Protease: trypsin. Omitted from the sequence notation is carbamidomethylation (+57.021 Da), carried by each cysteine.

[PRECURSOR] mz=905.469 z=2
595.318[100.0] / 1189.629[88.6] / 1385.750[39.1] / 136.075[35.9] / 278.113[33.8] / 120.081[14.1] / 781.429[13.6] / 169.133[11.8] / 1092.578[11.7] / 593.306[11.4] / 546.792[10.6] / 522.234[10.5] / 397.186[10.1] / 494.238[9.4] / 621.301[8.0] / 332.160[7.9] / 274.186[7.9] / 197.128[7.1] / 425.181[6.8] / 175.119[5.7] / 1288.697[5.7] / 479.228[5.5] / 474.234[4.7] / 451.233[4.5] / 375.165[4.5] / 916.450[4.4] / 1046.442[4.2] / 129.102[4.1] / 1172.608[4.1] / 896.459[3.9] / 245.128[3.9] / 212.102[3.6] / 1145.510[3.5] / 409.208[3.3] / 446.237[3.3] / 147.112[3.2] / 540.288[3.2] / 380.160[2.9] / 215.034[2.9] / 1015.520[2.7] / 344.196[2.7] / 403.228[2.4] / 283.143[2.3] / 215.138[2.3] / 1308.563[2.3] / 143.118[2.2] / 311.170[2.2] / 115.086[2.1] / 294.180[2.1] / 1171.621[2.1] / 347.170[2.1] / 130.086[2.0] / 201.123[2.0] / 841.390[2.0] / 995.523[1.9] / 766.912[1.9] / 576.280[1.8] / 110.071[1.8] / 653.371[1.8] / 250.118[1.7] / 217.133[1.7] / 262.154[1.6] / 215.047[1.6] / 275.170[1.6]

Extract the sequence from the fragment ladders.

Charge 2+ and m/z 905.469 put the neutral mass of the precursor at 1808.923 Da.

Starting from water plus a proton (19.018), the y series reads from the C-terminus:
y1 175.119: +156.101 = R
y2 274.186: +99.067 = V
y3 403.228: +129.042 = E
y4 540.288: +137.060 = H
y5 653.371: +113.083 = L/I
y6 781.429: +128.058 = Q
y7 896.459: +115.030 = D
y8 995.523: +99.064 = V
y9 1092.578: +97.055 = P
y10 1189.629: +97.051 = P
y11 1288.697: +99.068 = V
y12 1385.750: +97.053 = P
What remains between the final y ion and the whole peptide (MH+)? 424.18 = an unread stretch

b fragments, read from the N-terminus, starting with one proton (1.007):
b? 278.113: +277.106 = a gap that could be N + Y
b? 425.181: +147.068 = F
b? 522.234: +97.053 = P
b? 621.301: +99.067 = V

Result: (277.106 Da)FPVPPVDQLHEVR, incomplete where a mass is shown. Each L may be isoleucine.

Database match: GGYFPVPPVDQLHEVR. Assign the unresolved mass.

Gap 277.106 -> GGY (277.106)
The whole peptide comes to 1808.921 Da, against 1808.923 measured.

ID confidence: 0.99
Marked peaks: 110.071 H immonium | 120.081 F immonium | 136.075 Y immonium | 169.133 PV-CO internal | 175.119 y1 | 197.128 PV internal | 217.133 FP-CO internal | 245.128 FP internal | 250.118 a3 | 274.186 y2 | 278.113 b3 | 294.180 PVP internal | 344.196 FPV internal | 397.186 a4 | 403.228 y3 | 409.208 PPVD internal | 425.181 b4 | 494.238 a5 | 522.234 b5 | 540.288 y4 | 546.792 y9 2+ | 593.306 a6 | 595.318 y10 2+ | 621.301 b6 | 653.371 y5 | 766.912 y13 2+ | 781.429 y6 | 896.459 y7 | 995.523 y8 | 1092.578 y9 | 1171.621 y10-H2O | 1172.608 y10-NH3 | 1189.629 y10 | 1288.697 y11 | 1385.750 y12